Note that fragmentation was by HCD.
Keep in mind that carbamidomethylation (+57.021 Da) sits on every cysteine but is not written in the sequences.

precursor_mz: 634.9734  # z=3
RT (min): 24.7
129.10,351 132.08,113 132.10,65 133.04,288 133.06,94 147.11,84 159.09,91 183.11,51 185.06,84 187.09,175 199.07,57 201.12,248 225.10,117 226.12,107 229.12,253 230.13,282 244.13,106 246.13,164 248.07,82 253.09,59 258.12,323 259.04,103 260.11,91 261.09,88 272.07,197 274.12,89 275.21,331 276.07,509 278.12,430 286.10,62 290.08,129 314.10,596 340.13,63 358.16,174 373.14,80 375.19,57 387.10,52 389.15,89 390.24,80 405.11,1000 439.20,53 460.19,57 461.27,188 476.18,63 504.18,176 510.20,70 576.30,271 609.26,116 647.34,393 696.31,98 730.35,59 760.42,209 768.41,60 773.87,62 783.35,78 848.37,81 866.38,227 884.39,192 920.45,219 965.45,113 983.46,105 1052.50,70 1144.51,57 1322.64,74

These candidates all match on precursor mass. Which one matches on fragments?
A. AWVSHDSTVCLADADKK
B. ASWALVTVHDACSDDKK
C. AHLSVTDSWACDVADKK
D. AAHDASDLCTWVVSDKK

Option A: AWVSHDSTVCLADADKK. b and y ions matched: 15 for A, 4 for B, 4 for C and 3 for D.

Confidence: 0.99
Peak assignments: {"y1 +K": 147.11, "y2 +K": 275.21, "y3 +D": 390.24, "y4 +A": 461.27, "y5 +D": 576.30, "y6 +A": 647.34, "y7 +L": 760.42, "y8 +C": 920.45, "y13++": 730.35, "y14++ +S": 773.87, "b2 +AW": 258.12, "b6": 696.31, "b7 +S": 783.35, "b8 +T": 884.39, "b9 +V": 983.46, "y1-H2O": 129.10, "b8-H2O": 866.38, "b9-H2O": 965.45, "a2": 230.13, "int SHD": 340.13, "int ADAD": 373.14, "int VSHD": 439.20, "int CLAD": 460.19, "immonium C(cam)": 133.04, "immonium W": 159.09}